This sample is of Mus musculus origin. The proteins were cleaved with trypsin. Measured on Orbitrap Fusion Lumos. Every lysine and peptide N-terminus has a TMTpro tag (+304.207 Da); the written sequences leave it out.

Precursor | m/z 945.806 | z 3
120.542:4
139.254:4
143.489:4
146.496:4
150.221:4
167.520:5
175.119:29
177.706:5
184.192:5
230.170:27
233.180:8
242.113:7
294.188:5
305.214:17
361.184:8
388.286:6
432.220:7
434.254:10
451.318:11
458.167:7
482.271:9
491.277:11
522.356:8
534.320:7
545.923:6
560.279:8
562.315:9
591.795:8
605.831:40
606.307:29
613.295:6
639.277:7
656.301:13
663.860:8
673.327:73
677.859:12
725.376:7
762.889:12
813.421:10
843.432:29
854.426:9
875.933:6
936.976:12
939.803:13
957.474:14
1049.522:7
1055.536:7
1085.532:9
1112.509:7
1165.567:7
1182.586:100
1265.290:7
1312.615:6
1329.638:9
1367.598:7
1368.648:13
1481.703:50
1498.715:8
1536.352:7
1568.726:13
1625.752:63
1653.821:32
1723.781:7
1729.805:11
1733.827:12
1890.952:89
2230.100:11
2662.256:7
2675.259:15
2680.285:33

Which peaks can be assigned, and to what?
175.119 -> y1, 242.113 -> P[Oxidation]GA internal, 305.214 -> cleaved tag, 361.184 -> y3, 432.220 -> y4, 491.277 -> b2, 560.279 -> y6, 591.795 -> y13²⁺, 605.831 -> b6²⁺, 606.307 -> b3, 656.301 -> y7-NH3, 673.327 -> y7, 677.859 -> b8²⁺, 725.376 -> b9-H2O²⁺, 762.889 -> b10²⁺, 843.432 -> y9, 875.933 -> b12²⁺, 939.803 -> p-H2O³⁺, 957.474 -> y10, 1085.532 -> y12, 1165.567 -> y13-NH3, 1182.586 -> y13, 1368.648 -> y15, 1481.703 -> y16, 1568.726 -> y17, 1625.752 -> y18, 1653.821 -> b11, 2230.100 -> y21

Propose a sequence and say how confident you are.
GEDGKDGSP[Oxidation]GEPGANGLP[Oxidation]GAAGER - 90%

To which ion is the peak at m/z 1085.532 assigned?
What appears at m/z 1085.532 is y12, namely the last 12 residues (GANGLPGAAGER), charge 1+.